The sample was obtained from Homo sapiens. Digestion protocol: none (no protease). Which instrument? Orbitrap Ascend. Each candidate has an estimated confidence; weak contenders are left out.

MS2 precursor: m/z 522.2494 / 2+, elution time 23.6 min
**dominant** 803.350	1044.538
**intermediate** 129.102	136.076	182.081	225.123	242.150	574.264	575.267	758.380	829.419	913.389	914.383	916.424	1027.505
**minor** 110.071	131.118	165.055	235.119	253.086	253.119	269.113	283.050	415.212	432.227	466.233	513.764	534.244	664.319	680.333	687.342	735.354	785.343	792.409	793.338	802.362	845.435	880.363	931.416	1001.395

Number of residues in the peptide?
A total of 9 residues.

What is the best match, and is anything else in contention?
- IQNNPHASY (confidence 0.99)

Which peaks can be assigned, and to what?
110.071 = immonium H, 136.076 = immonium Y, 182.081 = y1, 225.123 = b2-NH3, 242.150 = b2, 269.113 = y2, 574.264 = y5, 913.389 = y8-NH3

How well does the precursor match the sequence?
Computed m/z 522.2489, giving +1.0 ppm error.

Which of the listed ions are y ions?
y1, y2 and y5.

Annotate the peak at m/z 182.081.
The signal at m/z 182.081 corresponds to y1, namely the last residue (Y), charge 1+.